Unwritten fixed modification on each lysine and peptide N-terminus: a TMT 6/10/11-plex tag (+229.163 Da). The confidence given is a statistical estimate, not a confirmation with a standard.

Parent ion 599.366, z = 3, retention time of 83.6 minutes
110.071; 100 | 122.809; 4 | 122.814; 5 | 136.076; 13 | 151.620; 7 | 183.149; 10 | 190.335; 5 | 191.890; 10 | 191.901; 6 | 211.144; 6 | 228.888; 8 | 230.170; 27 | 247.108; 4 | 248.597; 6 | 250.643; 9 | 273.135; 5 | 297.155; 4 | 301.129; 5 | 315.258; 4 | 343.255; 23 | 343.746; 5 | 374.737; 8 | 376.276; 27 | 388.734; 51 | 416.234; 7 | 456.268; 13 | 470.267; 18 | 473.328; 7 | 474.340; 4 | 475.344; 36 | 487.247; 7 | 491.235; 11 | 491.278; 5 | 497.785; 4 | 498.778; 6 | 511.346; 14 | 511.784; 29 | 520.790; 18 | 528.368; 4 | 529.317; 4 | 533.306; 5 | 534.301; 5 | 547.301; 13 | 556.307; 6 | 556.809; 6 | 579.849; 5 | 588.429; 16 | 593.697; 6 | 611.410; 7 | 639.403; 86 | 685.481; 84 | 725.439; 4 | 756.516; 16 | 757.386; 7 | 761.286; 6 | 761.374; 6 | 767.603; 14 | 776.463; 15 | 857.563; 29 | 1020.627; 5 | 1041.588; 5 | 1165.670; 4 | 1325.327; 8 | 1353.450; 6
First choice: LPAQHYTAPIVK [99%]
Modifications: only the fixed ones; Monoisotopic mass: 1795.0762 Da; Bonds covered: 10 of 11; Order not fixed by the main ion series: P2-A3
What each peak is: {"imm H": 110.07, "imm Y": 136.08, "int PI-CO": 183.15, "int PI": 211.14, "cleaved tag": 230.17, "int HY-CO": 273.14, "int PAQ": 297.16, "int HY": 301.13, "a1": 315.26, "b1": 343.26, "y1": 376.28, "b5++": 388.73, "b6++": 470.27, "y2": 475.34, "b3": 511.35, "b7-H2O++": 511.78, "b7++": 520.79, "b8-H2O++": 547.30, "b8++": 556.31, "b8++ isotope": 556.81, "y3": 588.43, "p-NH3+++": 593.70, "a4": 611.41, "b4": 639.40, "y4": 685.48, "y5": 756.52, "b5": 776.46, "y6": 857.56, "y7": 1020.63}

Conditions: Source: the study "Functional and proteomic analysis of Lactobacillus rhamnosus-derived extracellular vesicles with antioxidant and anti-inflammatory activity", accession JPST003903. This one is from Lacticaseibacillus rhamnosus. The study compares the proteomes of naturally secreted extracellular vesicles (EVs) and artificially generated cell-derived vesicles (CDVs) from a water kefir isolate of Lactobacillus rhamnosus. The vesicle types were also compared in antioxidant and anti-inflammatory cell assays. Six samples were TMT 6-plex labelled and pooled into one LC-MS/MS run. Conditions of this sample: strain: BS-Pro-8 (KCTC 15876BP); material: bacterial vesicles (extracellular vesicles and cell-derived vesicles, pooled); method: TMT 6-plex, nano-LC C18, Orbitrap Exploris 480; tmt channels: extracellular vesicles and cell-derived vesicles. Proteolytic enzyme: trypsin. Fragmented by HCD.